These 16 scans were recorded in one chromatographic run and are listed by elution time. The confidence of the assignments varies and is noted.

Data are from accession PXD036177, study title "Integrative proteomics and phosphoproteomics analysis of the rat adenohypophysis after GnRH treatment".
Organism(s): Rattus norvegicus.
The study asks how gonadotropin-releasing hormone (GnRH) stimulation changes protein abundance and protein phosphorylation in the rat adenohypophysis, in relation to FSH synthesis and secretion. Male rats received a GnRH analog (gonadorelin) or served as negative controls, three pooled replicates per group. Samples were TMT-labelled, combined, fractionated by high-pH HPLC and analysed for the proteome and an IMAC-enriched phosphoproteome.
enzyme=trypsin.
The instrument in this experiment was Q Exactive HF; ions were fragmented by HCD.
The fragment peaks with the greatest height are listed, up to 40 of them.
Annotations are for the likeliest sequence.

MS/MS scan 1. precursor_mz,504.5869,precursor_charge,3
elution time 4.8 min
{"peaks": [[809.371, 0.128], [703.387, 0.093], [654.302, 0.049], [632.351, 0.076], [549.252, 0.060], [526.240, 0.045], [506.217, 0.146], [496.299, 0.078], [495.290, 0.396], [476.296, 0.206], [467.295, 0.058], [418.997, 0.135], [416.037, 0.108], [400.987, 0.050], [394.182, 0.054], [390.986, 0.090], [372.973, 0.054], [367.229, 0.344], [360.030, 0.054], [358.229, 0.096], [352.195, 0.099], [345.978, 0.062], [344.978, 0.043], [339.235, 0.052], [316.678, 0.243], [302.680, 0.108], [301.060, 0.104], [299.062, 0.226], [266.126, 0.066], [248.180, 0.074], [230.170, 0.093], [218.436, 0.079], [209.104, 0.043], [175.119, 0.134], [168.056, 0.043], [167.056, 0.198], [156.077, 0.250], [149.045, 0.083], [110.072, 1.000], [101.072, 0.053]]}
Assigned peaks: y1 = 175.119, whole tag = 230.170, y4-H2O²⁺ = 266.126, y4 = 549.252, b5 = 703.387, y6 = 809.371
Proposed sequence: [TMT6plex]-SLGTDLM[Oxidation]NEMR
Conf.: 75%
Could also be: [TMT6plex]-SLGTDLMNEM[Oxidation]R [15%]
The doubt is over which residue is modified.
From protein: Integrin beta-1 (Itgb1, P49134)
Location: 164-174
Precursor neutral mass: 1510.739 Da

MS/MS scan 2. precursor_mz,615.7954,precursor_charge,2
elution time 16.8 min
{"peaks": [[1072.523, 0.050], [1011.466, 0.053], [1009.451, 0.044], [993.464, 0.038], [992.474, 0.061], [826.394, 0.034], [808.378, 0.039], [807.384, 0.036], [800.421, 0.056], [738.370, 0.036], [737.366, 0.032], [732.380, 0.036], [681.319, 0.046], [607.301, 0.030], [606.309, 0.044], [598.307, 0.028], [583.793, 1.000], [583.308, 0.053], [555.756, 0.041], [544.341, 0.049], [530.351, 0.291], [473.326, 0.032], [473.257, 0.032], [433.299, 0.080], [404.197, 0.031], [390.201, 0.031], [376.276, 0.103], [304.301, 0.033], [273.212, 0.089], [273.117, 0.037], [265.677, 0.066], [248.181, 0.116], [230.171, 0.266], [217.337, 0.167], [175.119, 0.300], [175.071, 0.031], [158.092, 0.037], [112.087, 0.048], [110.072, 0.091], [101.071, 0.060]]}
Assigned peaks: imm(Q) = 101.071, imm(R-NH3) = 112.087, y1-NH3 = 158.092, y1 = 175.119, whole tag = 230.171, y2-NH3 = 273.117, b1 = 390.201, precursor-CH4SO²⁺ = 583.793, b3 = 681.319, b6-CH4SO = 992.474
Proposed sequence: [TMT6plex]-C[Carbamidomethyl]YQM[Oxidation]IDR
Conf.: 90%
Could also be: none close
Explained intensity: 50%
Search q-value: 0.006
Precursor neutral mass: 1229.576 Da

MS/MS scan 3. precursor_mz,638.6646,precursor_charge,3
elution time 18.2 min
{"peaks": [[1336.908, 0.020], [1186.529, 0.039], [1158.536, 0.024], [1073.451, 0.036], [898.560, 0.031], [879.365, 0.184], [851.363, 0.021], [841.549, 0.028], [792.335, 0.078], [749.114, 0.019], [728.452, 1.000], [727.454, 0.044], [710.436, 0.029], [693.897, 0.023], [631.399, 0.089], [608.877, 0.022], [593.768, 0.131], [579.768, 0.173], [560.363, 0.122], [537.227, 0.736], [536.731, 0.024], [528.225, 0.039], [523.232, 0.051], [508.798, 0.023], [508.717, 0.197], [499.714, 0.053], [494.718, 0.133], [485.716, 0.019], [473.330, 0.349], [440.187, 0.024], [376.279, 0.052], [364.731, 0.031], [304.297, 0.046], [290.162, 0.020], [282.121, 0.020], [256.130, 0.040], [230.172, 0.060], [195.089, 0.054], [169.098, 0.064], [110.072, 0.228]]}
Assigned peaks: imm(H) = 110.072, int. PA = 169.098, int. HG = 195.089, whole tag = 230.172, int. PAS = 256.130, int. SHG = 282.121, y5²⁺ = 364.731, y1 = 376.279, y2 = 473.330, b6-H2O²⁺ = 499.714, b6²⁺ = 508.717, b7-H2O²⁺ = 528.225, b7²⁺ = 537.227, y3 = 560.363, b8²⁺ = 593.768, y4 = 631.399, y5-H2O = 710.436, y5 = 728.452, b4 = 792.335, b5 = 879.365, y7 = 898.560, b7 = 1073.451, a8 = 1158.536, b8 = 1186.529
Proposed sequence: [TMT6plex]-C[Carbamidomethyl]NC[Carbamidomethyl]QSHGIPASPK[TMT6plex]
Conf.: 99%
Could also be: none close
Explained intensity: 84%
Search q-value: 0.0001
From protein: Integrin beta-1 (Itgb1, P49134)
Location: 465-477
Precursor neutral mass: 1912.972 Da

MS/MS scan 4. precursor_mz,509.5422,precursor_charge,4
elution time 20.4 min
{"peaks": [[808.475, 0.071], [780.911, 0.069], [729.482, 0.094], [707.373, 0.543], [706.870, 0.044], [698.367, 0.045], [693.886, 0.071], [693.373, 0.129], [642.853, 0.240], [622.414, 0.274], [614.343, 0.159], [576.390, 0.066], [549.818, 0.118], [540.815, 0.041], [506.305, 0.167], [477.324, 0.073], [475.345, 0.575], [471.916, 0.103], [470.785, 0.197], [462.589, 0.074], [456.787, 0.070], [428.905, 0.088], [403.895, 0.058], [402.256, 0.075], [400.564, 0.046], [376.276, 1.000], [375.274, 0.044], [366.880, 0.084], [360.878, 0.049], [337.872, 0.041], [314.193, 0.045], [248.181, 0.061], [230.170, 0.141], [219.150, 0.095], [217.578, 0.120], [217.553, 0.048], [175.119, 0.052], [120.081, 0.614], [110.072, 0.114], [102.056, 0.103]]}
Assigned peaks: imm(E) = 102.056, imm(H) = 110.072, imm(F) = 120.081, whole tag = 230.170, b4³⁺ = 314.193, b5³⁺ = 337.872, b6³⁺ = 366.880, y1 = 376.276, b3²⁺ = 402.256, b8³⁺ = 428.905, b4²⁺ = 470.785, b9³⁺ = 471.916, y2 = 475.345, b5²⁺ = 506.305, b6-H2O²⁺ = 540.815, b6²⁺ = 549.818, b7²⁺ = 614.343, y3 = 622.414, b8²⁺ = 642.853, b9-H2O²⁺ = 698.367, b9²⁺ = 707.373, b10²⁺ = 780.911, y5 = 808.475
Proposed sequence: [TMT6plex]-K[TMT6plex]SEHASEGEFVK[TMT6plex]
Conf.: 99%
Could also be: none close
Explained intensity: 80%
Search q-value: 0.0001
From protein: Basigin (Bsg, P26453)
Location: 228-239
Precursor neutral mass: 2034.140 Da

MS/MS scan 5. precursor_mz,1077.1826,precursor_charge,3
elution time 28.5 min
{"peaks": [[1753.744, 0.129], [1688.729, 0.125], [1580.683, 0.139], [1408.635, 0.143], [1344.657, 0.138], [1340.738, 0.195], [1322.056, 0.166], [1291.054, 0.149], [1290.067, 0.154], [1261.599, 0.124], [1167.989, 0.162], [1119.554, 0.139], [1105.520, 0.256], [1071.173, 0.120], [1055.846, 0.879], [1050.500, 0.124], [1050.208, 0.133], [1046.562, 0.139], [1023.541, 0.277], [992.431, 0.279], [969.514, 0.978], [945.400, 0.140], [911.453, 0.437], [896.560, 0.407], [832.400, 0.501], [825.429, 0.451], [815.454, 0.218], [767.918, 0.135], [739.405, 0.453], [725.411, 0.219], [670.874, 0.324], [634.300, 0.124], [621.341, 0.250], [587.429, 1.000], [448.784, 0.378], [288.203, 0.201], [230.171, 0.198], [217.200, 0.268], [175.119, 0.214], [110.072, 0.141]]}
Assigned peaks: imm(H) = 110.072, y1 = 175.119, whole tag = 230.171, y2 = 288.203, b4²⁺ = 448.784, b1 = 587.429, b8²⁺ = 621.341, y5 = 634.300, b9²⁺ = 670.874, b10²⁺ = 739.405, b11²⁺ = 767.918, b12²⁺ = 825.429, y7 = 832.400, b4 = 896.560, b14²⁺ = 911.453, y17²⁺ = 945.400, y8 = 992.431, precursor-CH4SO³⁺ = 1055.846, precursor-H2O³⁺ = 1071.173, y9 = 1105.520, b18²⁺ = 1119.554, y11 = 1261.599, y25²⁺ = 1322.056, b9 = 1340.738, y12 = 1408.635, y14 = 1580.683, y16-CH4SO = 1688.729
Proposed sequence: [TMT6plex]-K[TMT6plex]PPDAGGC[Carbamidomethyl]VHGDGDM[Oxidation]GVLC[Carbamidomethyl]PTGC[Carbamidomethyl]ELR
Conf.: 99%
Could also be: none close
Explained intensity: 72%
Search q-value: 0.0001
From protein: Fibrinogen beta chain (Fgb, P14480)
Location: 76-101
Precursor neutral mass: 3228.526 Da

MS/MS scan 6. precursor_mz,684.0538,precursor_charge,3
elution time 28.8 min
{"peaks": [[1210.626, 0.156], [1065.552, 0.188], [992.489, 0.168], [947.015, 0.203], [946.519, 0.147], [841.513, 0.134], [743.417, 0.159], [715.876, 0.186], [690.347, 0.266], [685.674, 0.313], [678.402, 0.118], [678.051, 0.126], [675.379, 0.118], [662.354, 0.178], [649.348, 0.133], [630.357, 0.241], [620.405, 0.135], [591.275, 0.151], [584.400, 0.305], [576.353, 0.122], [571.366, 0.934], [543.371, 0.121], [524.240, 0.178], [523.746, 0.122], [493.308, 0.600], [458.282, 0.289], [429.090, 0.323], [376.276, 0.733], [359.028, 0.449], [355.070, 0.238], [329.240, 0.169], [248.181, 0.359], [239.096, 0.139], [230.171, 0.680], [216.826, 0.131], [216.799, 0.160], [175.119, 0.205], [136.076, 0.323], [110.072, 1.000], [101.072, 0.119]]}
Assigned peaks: whole tag = 230.171, y1 = 376.276, b5²⁺ = 493.308, y3 = 620.405, precursor-H2O³⁺ = 678.051, b10²⁺ = 715.876, y8 = 1065.552
Proposed sequence: [TMT6plex]-SK[TMT6plex]PVDGGTDDMIK[TMT6plex]
Conf.: 90%
Could also be: none close
Explained intensity: 24%
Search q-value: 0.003
From protein: GRIP and coiled-coil domain-containing protein 2 (Gcc2, D3ZZL9)
Location: 59-71
Precursor neutral mass: 2049.140 Da

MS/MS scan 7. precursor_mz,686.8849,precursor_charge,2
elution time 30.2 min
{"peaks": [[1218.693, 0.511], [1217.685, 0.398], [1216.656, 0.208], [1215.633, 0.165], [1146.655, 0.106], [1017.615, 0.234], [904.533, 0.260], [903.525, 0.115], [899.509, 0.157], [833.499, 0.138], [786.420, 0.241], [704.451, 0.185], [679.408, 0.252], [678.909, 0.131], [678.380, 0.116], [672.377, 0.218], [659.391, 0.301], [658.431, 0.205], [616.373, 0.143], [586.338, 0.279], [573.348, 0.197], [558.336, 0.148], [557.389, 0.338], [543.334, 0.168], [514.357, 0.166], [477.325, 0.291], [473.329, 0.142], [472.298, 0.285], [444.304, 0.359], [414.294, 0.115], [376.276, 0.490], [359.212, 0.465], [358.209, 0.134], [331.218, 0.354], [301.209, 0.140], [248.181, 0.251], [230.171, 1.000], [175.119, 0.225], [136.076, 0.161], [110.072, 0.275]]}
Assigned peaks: y1 = 175.119, whole tag = 230.171, b1 = 301.209, b2 = 414.294, y5 = 586.338, precursor-NH3²⁺ = 678.380
Proposed sequence: [TMT6plex]-ALVNC[Carbamidomethyl]LPSNR
Conf.: 90%
Could also be: none close
Explained intensity: 19%
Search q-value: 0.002
Precursor neutral mass: 1371.755 Da

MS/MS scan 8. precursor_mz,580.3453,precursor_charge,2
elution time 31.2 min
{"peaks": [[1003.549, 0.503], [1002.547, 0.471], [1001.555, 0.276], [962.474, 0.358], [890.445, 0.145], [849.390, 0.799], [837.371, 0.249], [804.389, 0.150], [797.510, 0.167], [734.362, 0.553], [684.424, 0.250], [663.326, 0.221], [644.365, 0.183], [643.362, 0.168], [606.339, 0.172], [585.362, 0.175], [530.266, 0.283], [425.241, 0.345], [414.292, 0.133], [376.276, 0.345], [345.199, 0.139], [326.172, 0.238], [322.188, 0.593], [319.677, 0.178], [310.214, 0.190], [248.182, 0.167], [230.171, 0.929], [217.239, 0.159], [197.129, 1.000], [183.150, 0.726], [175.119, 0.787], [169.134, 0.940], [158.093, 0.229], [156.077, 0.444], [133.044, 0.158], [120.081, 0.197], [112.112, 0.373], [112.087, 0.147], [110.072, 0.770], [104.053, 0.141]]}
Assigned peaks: imm(M) = 104.053, imm(R-NH3) = 112.087, y1-NH3 = 158.093, y1 = 175.119, whole tag = 230.171, b3 = 585.362, b4 = 684.424, b5 = 797.510
Proposed sequence: [TMT6plex]-QNLVIMGR
Conf.: 90%
Could also be: none close
Explained intensity: 20%
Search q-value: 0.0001
From protein: Dihydrofolate reductase (Dhfr, Q920D2)
Location: 48-55
Precursor neutral mass: 1158.676 Da

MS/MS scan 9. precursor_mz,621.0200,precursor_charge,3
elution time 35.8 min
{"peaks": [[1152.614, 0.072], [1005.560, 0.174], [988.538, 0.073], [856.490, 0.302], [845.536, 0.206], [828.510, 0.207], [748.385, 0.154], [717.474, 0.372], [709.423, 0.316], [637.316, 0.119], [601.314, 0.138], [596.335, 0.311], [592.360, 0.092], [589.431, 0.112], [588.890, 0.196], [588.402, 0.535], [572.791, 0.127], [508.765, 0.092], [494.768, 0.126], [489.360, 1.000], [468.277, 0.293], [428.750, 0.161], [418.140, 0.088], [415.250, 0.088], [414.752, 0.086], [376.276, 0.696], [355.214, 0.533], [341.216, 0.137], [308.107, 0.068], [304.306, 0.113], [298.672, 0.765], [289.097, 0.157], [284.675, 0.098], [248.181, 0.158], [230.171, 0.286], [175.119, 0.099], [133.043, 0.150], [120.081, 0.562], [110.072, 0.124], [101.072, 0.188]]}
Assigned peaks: imm(Q) = 101.072, imm(H) = 110.072, imm(F) = 120.081, imm(C(cam)) = 133.043, whole tag = 230.171, int. C[Carbamidomethyl]Q = 289.097, b3²⁺ = 298.672, int. FC[Carbamidomethyl] = 308.107, b4²⁺ = 355.214, y1 = 376.276, y5-NH3²⁺ = 414.752, y5-NH3²⁺+i = 415.250, int. C[Carbamidomethyl]QE = 418.140, b5²⁺ = 428.750, b2 = 468.277, y2 = 489.360, y6-NH3²⁺ = 494.768, b6²⁺ = 508.765, b7²⁺ = 572.791, b3 = 596.335, b8²⁺ = 637.316, b4 = 709.423, y4 = 717.474, y5-NH3 = 828.510, y5 = 845.536, b5 = 856.490, y6-NH3 = 988.538, y6 = 1005.560, y7 = 1152.614
Proposed sequence: [TMT6plex]-THQLFC[Carbamidomethyl]QEVLK[TMT6plex]
Conf.: 99%
Could also be: none close
Explained intensity: 81%
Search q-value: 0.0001
Precursor neutral mass: 1860.038 Da

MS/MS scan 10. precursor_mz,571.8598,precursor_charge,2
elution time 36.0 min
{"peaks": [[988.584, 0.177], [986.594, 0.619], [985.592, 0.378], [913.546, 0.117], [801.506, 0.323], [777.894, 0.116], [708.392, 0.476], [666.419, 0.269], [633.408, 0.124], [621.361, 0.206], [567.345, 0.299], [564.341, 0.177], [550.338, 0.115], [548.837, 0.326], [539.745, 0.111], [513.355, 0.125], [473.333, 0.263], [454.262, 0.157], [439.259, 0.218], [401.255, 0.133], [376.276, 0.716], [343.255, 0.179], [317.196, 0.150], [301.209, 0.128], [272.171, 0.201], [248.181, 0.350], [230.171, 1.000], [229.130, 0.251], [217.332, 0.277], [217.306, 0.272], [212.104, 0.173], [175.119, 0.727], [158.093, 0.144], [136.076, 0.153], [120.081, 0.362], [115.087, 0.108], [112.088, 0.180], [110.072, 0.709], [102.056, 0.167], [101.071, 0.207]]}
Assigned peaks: imm(E) = 102.056, imm(R-NH3) = 112.088, y1-NH3 = 158.093, y1 = 175.119, y2-NH3 = 229.130, whole tag = 230.171, b1 = 301.209, y3 = 317.196, b3 = 513.355
Proposed sequence: [TMT6plex]-AVLLAEAAR
Conf.: 90%
Could also be: none close
Explained intensity: 26%
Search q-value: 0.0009
From protein: Sterol regulatory element-binding protein 2 (Srebf2, Q3T1I5)
Location: 1095-1103
Precursor neutral mass: 1141.705 Da
Likely also present: [TMT6plex]-HSLVQTLSGGMK[TMT6plex] (3+, m/z 572.67): y1 = 376.276, b2 = 454.262, y3 = 564.341, b3 = 567.345, y4 = 621.361, y5 = 708.392

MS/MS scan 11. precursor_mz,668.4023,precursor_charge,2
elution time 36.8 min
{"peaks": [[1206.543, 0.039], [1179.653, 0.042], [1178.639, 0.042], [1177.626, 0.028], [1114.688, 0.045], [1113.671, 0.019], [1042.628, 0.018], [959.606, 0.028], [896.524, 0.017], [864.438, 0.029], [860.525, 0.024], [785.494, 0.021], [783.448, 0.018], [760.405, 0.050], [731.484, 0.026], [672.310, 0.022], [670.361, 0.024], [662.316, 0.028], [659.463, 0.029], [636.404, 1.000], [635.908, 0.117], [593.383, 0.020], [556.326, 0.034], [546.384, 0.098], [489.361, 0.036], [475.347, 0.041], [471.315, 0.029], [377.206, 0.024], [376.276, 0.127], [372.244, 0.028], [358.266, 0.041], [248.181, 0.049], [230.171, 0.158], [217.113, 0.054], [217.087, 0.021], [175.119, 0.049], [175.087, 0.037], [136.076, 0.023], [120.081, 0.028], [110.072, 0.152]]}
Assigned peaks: whole tag = 230.171, y1-H2O = 358.266, y1 = 376.276, b1 = 377.206, y2 = 489.361, precursor-CH4SO²⁺ = 636.404, b4-CH4SO = 670.361, y4 = 731.484, b5-CH4SO = 783.448, y5 = 860.525, b6-CH4SO = 896.524, y6 = 959.606
Proposed sequence: [TMT6plex]-M[Oxidation]VEEILK[TMT6plex]
Conf.: 90%
Could also be: none close
Explained intensity: 56%
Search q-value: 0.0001
From protein: Fibrinogen gamma chain (Fgg, P02680)
Location: 115-121
Precursor neutral mass: 1334.790 Da

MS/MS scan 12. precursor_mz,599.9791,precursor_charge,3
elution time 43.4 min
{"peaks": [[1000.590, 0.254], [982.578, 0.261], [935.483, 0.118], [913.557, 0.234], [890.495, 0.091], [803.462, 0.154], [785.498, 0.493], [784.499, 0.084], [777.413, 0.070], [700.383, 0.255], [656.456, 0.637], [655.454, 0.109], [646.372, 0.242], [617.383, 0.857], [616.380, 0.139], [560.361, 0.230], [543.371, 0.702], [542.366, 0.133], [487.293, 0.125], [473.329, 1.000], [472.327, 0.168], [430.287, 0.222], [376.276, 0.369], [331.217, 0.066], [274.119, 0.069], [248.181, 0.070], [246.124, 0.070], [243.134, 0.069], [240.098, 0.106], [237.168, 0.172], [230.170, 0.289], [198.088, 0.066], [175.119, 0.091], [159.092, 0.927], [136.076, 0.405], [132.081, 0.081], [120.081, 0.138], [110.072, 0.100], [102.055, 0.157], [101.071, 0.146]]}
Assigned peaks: imm(Q) = 101.071, imm(E) = 102.055, imm(Y) = 136.076, y1 = 175.119, whole tag = 230.170, a1 = 331.217, y6 = 646.372, b5 = 700.383, y7 = 777.413, y9 = 935.483
Proposed sequence: [TMT6plex]-EGGQVYGTMGGMLIR
Conf.: 90%
Could also be: none close
Explained intensity: 18%
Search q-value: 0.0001
From protein: Proteasome subunit beta type-9 (Psmb9, P28077)
Location: 127-141
Precursor neutral mass: 1796.915 Da

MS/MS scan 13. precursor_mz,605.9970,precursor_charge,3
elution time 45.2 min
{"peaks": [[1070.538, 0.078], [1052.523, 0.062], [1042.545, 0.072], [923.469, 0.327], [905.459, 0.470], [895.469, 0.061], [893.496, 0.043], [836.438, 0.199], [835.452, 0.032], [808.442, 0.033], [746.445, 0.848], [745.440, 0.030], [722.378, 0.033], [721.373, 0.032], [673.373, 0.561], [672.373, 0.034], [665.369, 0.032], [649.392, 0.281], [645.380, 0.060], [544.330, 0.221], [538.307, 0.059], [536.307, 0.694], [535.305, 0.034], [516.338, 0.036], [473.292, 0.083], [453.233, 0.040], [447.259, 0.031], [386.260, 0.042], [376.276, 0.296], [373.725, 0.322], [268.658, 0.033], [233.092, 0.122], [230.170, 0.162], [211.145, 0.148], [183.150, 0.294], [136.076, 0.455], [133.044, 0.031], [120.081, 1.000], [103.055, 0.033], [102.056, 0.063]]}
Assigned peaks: imm(E) = 102.056, imm(F) = 120.081, imm(C(cam)) = 133.044, imm(Y) = 136.076, int. PL-CO = 183.150, int. PL = 211.145, whole tag = 230.170, y2²⁺ = 268.658, y4²⁺ = 373.725, y1 = 376.276, b2 = 386.260, y5²⁺ = 447.259, b3 = 473.292, a4 = 516.338, y2 = 536.307, b4 = 544.330, a5 = 645.380, y3 = 649.392, b5 = 673.373, y4 = 746.445, a6 = 808.442, b6 = 836.438, a7 = 895.469, b7-H2O = 905.459, b7 = 923.469, a8 = 1042.545, b8-H2O = 1052.523, b8 = 1070.538
Proposed sequence: [TMT6plex]-GVSAEYSFPLC[Carbamidomethyl]K[TMT6plex]
Conf.: 99%
Could also be: none close
Explained intensity: 93%
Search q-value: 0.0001
From protein: Sorting and assembly machinery component 50 homolog (Samm50, Q6AXV4)
Location: 210-221
Precursor neutral mass: 1814.969 Da

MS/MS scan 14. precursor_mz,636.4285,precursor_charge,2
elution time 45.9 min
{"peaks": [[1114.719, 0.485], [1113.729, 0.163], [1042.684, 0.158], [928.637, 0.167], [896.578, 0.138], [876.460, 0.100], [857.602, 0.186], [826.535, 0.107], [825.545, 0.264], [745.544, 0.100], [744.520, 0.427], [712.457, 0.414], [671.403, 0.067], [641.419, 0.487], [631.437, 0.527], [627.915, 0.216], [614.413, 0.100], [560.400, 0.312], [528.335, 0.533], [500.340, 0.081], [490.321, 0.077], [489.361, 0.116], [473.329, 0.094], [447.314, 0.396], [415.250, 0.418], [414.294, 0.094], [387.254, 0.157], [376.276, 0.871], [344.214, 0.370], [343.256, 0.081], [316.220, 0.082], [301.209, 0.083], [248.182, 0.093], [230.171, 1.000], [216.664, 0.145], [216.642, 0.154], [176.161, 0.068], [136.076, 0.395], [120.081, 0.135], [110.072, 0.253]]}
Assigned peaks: whole tag = 230.171, y4²⁺ = 316.220, b1 = 344.214, y1 = 376.276, a2 = 387.254, b2 = 415.250, y2 = 447.314, a3 = 500.340, b3 = 528.335, y3 = 560.400, y4-NH3 = 614.413, precursor-NH3²⁺ = 627.915, y4 = 631.437, b4 = 641.419, b5 = 712.457, y5 = 744.520, b6 = 825.545, y6 = 857.602, b7 = 896.578, y7 = 928.637
Proposed sequence: [TMT6plex]-NALLALAK[TMT6plex]
Conf.: 99%
Could also be: none close
Explained intensity: 71%
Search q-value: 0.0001
From protein: Annexin A1 (Anxa1, P07150)
Location: 178-185
Precursor neutral mass: 1270.842 Da

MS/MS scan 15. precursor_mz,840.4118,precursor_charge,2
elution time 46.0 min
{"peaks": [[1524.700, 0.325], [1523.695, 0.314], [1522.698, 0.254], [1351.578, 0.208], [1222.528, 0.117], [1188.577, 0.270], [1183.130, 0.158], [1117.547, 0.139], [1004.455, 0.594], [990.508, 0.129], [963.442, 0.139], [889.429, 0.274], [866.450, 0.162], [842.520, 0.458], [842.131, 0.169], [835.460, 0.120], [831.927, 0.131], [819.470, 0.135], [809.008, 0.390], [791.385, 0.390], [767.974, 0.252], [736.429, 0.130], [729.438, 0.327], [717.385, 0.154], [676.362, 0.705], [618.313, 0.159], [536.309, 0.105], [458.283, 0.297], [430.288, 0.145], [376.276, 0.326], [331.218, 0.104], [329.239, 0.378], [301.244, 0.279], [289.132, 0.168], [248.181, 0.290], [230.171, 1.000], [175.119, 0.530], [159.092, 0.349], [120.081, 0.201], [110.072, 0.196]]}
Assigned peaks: imm(W) = 159.092, y1 = 175.119, whole tag = 230.171, y2-NH3 = 289.132, a1 = 301.244, b1 = 329.239, a2 = 430.288, b2 = 458.283, b3 = 618.313, y5 = 676.362, b4 = 717.385, y6 = 791.385, b6 = 889.429, y8 = 963.442, b7 = 1004.455, b8 = 1117.547, b9 = 1188.577, y10 = 1222.528, y11 = 1351.578
Proposed sequence: [TMT6plex]-VEC[Carbamidomethyl]VGDDIAWMR
Conf.: 99%
Could also be: none close
Explained intensity: 57%
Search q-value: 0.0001
Precursor neutral mass: 1678.809 Da

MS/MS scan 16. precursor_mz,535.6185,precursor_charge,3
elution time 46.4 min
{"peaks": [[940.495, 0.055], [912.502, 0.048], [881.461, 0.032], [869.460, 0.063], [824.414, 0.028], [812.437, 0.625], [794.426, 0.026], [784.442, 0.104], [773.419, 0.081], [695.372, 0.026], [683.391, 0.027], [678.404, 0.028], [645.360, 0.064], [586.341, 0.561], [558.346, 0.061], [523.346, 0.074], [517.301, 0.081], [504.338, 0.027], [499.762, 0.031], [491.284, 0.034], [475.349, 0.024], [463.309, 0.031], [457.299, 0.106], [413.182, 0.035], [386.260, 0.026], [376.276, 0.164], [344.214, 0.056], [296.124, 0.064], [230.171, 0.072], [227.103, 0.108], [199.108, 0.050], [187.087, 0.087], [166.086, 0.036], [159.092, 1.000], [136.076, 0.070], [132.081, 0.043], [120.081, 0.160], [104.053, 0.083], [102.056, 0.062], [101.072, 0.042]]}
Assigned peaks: imm(E) = 102.056, imm(F) = 120.081, whole tag = 230.171, y1 = 376.276, b2 = 491.284, y2 = 523.346, b4 = 695.372, b5 = 824.414
Proposed sequence: [TMT6plex]-FNFGEEEFK[TMT6plex]
Conf.: 90%
Could also be: none close
Explained intensity: 14%
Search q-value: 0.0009
From protein: ATP-dependent RNA helicase DDX1 (Ddx1, Q641Y8)
Location: 240-248
Precursor neutral mass: 1603.834 Da